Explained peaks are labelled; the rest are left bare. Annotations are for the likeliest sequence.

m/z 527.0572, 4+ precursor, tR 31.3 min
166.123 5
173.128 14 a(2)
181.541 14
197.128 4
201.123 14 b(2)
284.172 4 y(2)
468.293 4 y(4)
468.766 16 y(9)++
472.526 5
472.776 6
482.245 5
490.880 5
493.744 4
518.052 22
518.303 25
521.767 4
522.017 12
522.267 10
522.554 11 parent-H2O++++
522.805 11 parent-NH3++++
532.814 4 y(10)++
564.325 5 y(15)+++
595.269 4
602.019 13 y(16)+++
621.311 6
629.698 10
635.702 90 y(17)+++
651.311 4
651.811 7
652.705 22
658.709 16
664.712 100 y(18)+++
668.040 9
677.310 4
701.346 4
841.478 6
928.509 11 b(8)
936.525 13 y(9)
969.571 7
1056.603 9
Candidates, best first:
1) LSTIDRELLKPNASVALHK (prob. 99%)
Monoisotopic mass: 2104.2004 Da
Backbone bonds with an ion: 9 of 18
Protein: 26S proteasome regulatory subunit 6B (PSMC4, P43686)
Position in protein: 116-134
Neutral mass: 2104.200 Da
Order not fixed by the main ion series: D5-L8, P11-V15, A16-L17, H18-K19

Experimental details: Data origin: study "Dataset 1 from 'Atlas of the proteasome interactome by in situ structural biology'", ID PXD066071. The sample was taken from Homo sapiens. Proteolytic enzyme: trypsin. Tandem mass spectra were obtained on Orbitrap Eclipse.